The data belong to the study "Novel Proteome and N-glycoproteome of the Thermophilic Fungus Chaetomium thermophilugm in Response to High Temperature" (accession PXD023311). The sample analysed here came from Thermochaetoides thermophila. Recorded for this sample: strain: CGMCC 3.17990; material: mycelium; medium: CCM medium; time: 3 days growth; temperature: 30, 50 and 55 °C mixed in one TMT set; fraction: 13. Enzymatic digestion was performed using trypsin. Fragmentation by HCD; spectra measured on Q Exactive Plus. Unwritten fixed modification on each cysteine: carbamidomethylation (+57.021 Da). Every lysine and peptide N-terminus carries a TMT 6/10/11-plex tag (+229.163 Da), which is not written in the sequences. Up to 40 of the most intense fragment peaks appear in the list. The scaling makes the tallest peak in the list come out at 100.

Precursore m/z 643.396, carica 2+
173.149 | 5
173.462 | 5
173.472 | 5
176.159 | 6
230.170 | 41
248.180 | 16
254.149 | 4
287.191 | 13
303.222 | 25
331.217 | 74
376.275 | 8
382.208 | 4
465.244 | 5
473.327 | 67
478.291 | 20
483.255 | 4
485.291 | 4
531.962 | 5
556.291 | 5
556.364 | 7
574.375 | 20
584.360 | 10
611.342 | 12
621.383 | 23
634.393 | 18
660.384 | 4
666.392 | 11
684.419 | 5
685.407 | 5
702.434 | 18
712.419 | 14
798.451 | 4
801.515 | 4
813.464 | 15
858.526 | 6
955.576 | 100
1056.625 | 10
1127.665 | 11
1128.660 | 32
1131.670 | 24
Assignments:
* 376.28 = y1
* 473.33 = y2
* 574.38 = y3
* 702.43 = y4
* 858.53 = y6
* 955.58 = y7
* 478.29 = y7++
* 331.22 = b1
* 485.29 = b3
* 584.36 = b4
* 712.42 = b5
* 813.46 = b6
* 556.36 = y3-H2O
* 684.42 = y4-H2O
* 685.41 = y4-NH3
* 303.22 = a1
* 634.39 = p-H2O++
* 254.15 = internal PGV
* 382.21 = internal PGVQ
* 483.26 = internal PGVQT
* 230.17 = tag ion
Proposed sequence: TPGVQTPK (confidence 0.99)
Formula: C52[13C]8H102N12[15N]2O16
Calculated mass: 1284.7807 Da
Intensity explained: 70%
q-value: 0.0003